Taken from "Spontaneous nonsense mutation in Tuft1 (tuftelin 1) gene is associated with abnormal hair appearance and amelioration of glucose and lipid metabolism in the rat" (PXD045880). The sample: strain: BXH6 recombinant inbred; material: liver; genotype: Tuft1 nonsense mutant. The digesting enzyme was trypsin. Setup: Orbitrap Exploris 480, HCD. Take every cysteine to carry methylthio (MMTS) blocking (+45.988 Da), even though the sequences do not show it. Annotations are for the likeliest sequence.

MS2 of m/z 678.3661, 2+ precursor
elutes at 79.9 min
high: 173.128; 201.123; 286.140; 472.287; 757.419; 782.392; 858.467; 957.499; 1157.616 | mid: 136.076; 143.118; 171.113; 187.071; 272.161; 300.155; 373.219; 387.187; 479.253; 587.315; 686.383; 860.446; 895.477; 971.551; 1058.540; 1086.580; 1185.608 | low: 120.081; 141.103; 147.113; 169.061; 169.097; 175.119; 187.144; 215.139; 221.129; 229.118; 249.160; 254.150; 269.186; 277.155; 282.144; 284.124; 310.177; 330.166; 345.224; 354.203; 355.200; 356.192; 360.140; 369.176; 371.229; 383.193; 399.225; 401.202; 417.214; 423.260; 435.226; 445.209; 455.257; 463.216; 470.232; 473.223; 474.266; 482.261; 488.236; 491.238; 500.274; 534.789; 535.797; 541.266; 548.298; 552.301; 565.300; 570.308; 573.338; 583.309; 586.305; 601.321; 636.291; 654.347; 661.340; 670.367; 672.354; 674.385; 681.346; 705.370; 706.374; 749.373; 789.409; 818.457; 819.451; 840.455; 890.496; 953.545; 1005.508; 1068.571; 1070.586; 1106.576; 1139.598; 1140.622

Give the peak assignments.
m/z 175.119: y1 +R
m/z 345.224: y3 +GL
m/z 474.266: y4 +E
m/z 573.338: y5 +V
m/z 674.385: y6 +T
m/z 789.409: y7 +D
m/z 860.446: y8 +A
m/z 957.499: y9 +P
m/z 479.253: y9²⁺
m/z 1070.586: y10 +L
m/z 535.797: y10²⁺
m/z 1185.608: y11 +D
m/z 171.113: b2 +GI
m/z 286.140: b3 +D
m/z 399.225: b4 +L
m/z 143.118: a2
m/z 371.229: a4
m/z 284.124: PAD internal
m/z 330.166: TVE internal
m/z 387.187: ADTV internal

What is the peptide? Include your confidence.
GIDLPADTVEGLR
ID confidence: 99%
Further peaks fit a co-eluting peptide: EGLYITEEIYK, charge 2, m/z 679.35; its peaks: y1 147.113, b2 187.071, b3 300.155, y2 310.177, y3 423.260, b4 463.216, y4 552.301, y5 681.346, y6 782.392, y7 895.477, y8 1058.540